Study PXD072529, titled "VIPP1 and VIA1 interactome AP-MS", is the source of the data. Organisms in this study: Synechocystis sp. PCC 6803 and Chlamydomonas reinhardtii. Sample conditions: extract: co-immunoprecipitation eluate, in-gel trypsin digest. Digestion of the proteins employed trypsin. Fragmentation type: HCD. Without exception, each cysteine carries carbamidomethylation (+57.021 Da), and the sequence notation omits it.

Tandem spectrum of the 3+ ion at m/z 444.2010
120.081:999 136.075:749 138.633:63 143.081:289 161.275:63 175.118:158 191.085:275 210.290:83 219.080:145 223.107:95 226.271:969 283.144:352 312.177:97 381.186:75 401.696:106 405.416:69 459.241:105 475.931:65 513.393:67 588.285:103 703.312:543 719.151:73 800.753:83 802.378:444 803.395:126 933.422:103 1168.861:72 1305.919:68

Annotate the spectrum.
y1	175.118
y2	312.177
y3	459.241
y4	588.285
y5	703.312
y6	802.378
y6++	401.696
y7	933.422
a2	283.144
int SM-CO	191.085
int SM	219.080
imm(F)	120.081
imm(Y)	136.075

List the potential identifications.
FYSMVDEFHR
Estimated probability: 99%

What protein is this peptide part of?
Mitochondrial NADH:ubiquinone oxidoreductase 19 kDa subunit (CHLRE_09g416150v5, Q6QAY3, Chlamydomonas reinhardtii), residues 146 to 155.

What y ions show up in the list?
y1, y2, y3, y4, y5, y6 and y7.

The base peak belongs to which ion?
The peak at m/z 120.081 is imm(F): the immonium ion of phenylalanine.